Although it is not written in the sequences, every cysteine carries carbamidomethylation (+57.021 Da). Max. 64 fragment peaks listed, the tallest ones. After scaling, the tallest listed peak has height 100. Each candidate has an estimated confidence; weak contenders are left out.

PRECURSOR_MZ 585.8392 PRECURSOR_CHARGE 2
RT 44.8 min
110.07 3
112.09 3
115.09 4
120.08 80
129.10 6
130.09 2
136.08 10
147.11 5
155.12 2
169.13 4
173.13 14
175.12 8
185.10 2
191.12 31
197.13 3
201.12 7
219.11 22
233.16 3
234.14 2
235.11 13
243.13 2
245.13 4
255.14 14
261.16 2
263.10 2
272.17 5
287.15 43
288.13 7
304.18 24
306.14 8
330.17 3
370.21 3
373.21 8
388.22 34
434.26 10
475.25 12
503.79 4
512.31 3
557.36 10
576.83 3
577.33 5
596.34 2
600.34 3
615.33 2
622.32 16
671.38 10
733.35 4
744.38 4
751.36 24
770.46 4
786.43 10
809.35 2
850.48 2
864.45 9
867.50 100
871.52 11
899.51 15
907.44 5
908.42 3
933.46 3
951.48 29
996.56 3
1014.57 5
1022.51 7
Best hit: FRPVASQLPR
Certainty: 99%
Mods: none | Elemental formula: C53H87N17O13 | Monoisotopic mass: 1169.6669 Da | Error: -2.6 ppm | Explained intensity: 53% | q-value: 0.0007 | Cleavage: one end was not made by the enzyme
Annotation: 112.09 immonium R-NH3 | 120.08 immonium F | 169.13 int. PV-CO | 175.12 y(1) | 197.13 int. PV | 255.14 y(2)-NH3 | 272.17 y(2) | 287.15 b(2)-NH3 | 304.18 b(2) | 434.26 y(8)^2+ | 503.79 y(9)-NH3^2+ | 512.31 y(9)^2+ | 576.83 precursor-H2O^2+ | 577.33 precursor-NH3^2+ | 596.34 int. PVASQL | 600.34 y(5) | 671.38 y(6) | 770.46 y(7) | 786.43 b(7) | 850.48 y(8)-NH3 | 867.50 y(8) | 871.52 a(8) | 899.51 b(8) | 996.56 b(9)

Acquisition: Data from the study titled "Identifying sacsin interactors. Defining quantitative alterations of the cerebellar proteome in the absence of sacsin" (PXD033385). Species in the dataset: Homo sapiens and Mus musculus. Proteolysis: trypsin. Fragmentation technique: HCD.